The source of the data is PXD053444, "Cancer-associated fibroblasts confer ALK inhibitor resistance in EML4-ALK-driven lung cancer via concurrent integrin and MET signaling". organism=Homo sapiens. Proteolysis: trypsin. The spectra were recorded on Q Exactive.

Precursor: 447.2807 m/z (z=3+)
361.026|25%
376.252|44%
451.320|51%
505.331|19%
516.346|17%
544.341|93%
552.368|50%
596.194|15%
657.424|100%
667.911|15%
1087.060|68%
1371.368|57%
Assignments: y1 +K[TMTpro] at 451.320, y2 +T at 552.368, b1 +[TMTpro]-A at 376.252, b3 +PA at 544.341, b4 +L at 657.424, a3 at 516.346
Best match: [TMTpro]-APALMTK[TMTpro]
Certainty: firm, 99%
Alternatives: n/a
PTMs: a TMTpro tag on the N-terminus and a TMTpro tag on K7 | Molecular formula: C48[13C]14H108N10[15N]4O15S | Mass error: +0.9 ppm | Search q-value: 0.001 | Neutral mass: 1338.820 Da